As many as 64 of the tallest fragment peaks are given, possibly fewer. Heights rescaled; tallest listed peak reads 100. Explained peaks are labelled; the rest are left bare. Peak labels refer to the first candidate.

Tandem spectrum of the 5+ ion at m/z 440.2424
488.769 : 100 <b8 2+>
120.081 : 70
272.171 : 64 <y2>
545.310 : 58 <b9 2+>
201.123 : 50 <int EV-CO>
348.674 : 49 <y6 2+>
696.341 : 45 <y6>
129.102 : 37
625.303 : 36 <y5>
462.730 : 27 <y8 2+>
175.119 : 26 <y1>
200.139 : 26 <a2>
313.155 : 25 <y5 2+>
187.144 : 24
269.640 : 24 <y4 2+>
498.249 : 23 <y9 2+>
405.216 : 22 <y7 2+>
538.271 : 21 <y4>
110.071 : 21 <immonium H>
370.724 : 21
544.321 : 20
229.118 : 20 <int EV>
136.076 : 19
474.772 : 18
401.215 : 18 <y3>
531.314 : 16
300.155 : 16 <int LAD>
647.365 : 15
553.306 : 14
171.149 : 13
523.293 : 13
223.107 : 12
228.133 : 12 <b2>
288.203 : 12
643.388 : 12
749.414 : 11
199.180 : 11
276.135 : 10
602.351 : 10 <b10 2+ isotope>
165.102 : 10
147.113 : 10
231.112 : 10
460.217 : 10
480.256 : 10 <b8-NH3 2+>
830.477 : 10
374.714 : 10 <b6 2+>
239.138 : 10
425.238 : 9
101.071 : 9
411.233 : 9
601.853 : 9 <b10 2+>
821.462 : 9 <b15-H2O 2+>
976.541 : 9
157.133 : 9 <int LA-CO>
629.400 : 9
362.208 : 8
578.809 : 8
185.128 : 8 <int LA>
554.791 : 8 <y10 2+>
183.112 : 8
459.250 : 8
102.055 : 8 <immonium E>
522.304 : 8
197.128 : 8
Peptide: NLLNRHEVILADIASHEPR - 99%
PTMs: none
Calculated mass: 2196.1763 Da
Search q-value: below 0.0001
Source protein: Spectrin alpha chain, erythrocytic 1 (Spta1, P08032)
Location: 828-846
Species: Mus musculus

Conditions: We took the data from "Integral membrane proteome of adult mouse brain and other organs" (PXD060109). Sample organism: Mus musculus. Membrane preparations extracted with 100 mM Na2CO3 pH 11, pellets solubilized in ComplexioLyte91, short SDS-PAGE, in-gel tryptic digestion; nanoLC C18 reversed-phase, LTQ Orbitrap XL (also Q Exactive HF-X), label-free quantification. Digestion enzyme: trypsin.